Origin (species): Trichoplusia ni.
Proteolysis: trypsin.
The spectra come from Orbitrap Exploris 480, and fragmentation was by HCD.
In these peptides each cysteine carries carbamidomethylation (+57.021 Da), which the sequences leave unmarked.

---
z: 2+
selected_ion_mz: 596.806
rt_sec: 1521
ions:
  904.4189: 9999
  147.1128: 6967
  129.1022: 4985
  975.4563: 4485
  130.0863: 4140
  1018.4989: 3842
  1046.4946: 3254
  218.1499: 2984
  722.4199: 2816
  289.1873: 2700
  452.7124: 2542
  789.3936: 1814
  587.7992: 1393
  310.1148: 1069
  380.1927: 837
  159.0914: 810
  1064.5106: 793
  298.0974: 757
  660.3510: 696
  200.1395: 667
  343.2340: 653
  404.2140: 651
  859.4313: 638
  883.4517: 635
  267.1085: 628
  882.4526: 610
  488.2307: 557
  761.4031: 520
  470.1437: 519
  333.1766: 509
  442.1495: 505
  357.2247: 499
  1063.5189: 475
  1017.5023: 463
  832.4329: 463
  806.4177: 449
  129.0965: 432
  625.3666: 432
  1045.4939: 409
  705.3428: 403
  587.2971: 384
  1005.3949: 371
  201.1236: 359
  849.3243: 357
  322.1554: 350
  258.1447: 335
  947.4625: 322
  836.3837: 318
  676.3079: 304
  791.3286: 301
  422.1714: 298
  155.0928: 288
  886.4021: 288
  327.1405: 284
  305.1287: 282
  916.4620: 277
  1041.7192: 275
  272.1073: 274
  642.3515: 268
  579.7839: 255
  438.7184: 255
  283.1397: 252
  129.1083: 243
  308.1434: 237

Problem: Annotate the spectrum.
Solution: 147.1128 = y1 +K, 218.1499 = y2 +A, 289.1873 = y3 +A, 404.2140 = y4 +D, 705.3428 = y7 +TAE, 836.3837 = y8 +M, 201.1236 = b2 +LS, 357.2247 = b3 +R, 660.3510 = b6 +MTA, 789.3936 = b7 +E, 904.4189 = b8 +D, 452.7124 = b8²⁺, 975.4563 = b9 +A, 488.2307 = b9²⁺, 1046.4946 = b10 +A, 129.1022 = y1-H2O, 130.0863 = y1-NH3, 200.1395 = y2-H2O, 886.4021 = b8-H2O, 761.4031 = a7, 947.4625 = a9, 1018.4989 = a10, 587.7992 = prec-H2O²⁺

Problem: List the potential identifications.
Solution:
1. LSRMTAEDAAK (90%)

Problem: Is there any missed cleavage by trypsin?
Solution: 1: after R3.

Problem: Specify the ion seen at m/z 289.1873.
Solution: The peak at m/z 289.1873 is y3: the last 3 residues (AAK), charge 1+.

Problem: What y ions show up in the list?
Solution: y1, y2, y3, y4, y7 and y8.